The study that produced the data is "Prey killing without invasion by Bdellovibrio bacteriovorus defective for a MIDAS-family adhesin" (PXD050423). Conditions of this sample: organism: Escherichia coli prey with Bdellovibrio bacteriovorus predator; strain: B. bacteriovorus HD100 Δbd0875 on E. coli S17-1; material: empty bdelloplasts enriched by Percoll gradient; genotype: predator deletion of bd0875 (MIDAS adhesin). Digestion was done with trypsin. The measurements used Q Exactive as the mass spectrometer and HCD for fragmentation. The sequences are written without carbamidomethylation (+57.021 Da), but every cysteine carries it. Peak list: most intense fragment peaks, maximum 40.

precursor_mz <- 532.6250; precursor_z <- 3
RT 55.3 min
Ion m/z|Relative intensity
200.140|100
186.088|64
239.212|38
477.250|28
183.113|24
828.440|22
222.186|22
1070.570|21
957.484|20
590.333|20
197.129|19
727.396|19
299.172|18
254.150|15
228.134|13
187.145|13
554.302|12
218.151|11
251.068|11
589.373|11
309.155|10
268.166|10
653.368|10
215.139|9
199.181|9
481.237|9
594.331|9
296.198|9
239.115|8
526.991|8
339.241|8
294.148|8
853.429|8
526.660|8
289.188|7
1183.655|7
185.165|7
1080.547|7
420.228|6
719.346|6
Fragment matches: y2+ at 218.151 | y3+ at 289.188 | y4+ at 420.228 | y5+ at 477.250 | y6+ at 590.333 | y7+ at 727.396 | y8+ at 828.440 | y9+ at 957.484 | y10+ at 1070.570 | y11+ at 1183.655 | b2+ at 228.134 | a2+ at 200.140 | internal-GQ at 186.088 | internal-TH at 239.115 | internal-IGQ at 299.172
Proposed peptide: NIGQILETHLGMAAK (99%)
Mods: none
Calculated monoisotopic mass: 1594.8501 Da
Share of listed intensity explained: 55%
Cleavages seen: 11 of 14
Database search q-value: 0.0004
Observed mass: 1594.853 Da
Specificity: one end was not made by the enzyme